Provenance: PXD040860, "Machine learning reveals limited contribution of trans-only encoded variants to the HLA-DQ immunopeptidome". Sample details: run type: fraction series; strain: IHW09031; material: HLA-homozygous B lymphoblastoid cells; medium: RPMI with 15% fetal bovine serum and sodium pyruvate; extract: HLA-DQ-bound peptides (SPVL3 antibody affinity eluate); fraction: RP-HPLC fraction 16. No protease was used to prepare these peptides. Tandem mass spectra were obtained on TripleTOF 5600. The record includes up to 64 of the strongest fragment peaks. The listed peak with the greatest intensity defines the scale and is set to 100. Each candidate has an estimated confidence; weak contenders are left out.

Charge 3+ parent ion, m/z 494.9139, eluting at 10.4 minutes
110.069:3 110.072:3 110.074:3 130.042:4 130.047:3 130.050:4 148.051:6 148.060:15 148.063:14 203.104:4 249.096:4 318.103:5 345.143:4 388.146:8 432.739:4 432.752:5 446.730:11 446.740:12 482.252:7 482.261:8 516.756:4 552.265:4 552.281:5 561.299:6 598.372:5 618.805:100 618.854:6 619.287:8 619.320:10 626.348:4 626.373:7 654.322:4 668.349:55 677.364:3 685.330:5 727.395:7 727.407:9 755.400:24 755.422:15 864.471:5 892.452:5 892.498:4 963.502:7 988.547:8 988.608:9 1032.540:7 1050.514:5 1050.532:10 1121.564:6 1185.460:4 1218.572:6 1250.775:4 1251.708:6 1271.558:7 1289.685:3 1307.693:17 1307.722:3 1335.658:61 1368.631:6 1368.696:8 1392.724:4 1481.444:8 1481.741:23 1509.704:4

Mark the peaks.
110.07	immonium H
130.05	y1-18
148.06	y1
345.14	ASAD internal
446.74	b7^2
482.25	b8^2
516.76	b9-18^2
552.28	b10-18^2
561.30	b10^2
598.37	a5
618.81	b11^2
626.37	b5
668.35	b12^2
685.33	y12^2
727.41	a6
755.40	b6
864.47	a7
892.45	b7
963.50	b8
1032.54	b9-18
1050.53	b9
1121.56	b10
1218.57	b11-18
1335.66	b12

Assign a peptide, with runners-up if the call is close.
IRNIEEHASADVE - 99%

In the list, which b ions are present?
b5, b6, b7, b8, b9, b10, b11 and b12.

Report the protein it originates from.
Ras-related protein Rab-8A (RAB8A, P61006), residues 103 to 115.

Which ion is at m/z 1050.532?
Peak at m/z 1050.532, assigned b9: the first 9 residues (IRNIEEHAS), charge 1+.

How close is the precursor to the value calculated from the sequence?
A theoretical m/z of 494.9110 puts the error at +6.0 ppm.